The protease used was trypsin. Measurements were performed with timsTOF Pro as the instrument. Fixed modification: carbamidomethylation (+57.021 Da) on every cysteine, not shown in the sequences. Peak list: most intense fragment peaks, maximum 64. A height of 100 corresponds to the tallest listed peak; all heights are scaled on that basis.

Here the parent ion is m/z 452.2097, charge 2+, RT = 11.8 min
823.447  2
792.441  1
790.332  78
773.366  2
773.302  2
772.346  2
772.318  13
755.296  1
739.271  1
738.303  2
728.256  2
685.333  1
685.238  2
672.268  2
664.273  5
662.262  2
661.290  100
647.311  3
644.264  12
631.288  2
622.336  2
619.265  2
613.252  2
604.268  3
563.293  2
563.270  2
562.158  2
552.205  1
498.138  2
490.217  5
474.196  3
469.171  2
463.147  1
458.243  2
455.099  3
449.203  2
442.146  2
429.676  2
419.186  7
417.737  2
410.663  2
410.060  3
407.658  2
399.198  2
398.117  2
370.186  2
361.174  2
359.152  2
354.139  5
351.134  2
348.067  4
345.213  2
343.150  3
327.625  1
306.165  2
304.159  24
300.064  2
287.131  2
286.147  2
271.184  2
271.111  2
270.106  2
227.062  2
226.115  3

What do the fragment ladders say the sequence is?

At charge 2+, a precursor m/z of 452.2097 gives a neutral mass of 902.405 Da.

y ladder as read from the C-terminus, with water plus a proton (19.018) as the base:
y2 304.159: +285.141 = a gap, perhaps E + R, or V + W
y3 419.186: +115.027 = D
y4 490.217: +71.031 = A
y5 604.268: +114.051 = N
y6 661.290: +57.022 = G
y7 790.332: +129.042 = E
Step from the last y ion to MH+: 113.08 = L/I

Combined: LEGNAD[285.141]. These steps give only the mass of each gap. Mass does not tell L from I, so L stands for either.

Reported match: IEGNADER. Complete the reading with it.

285.141 Da is ER, whose residues add up to 285.144.
The peptide's calculated mass is 902.409 Da.

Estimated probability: 99%
Assignments:
- y_2-H2O, 286.147
- y_2-NH3, 287.131
- y_2, 304.159
- y_3, 419.186
- y_4, 490.217
- y_5, 604.268
- y_6-NH3, 644.264
- y_6, 661.290
- y_7-H2O, 772.318
- y_7-NH3, 773.302
- y_7, 790.332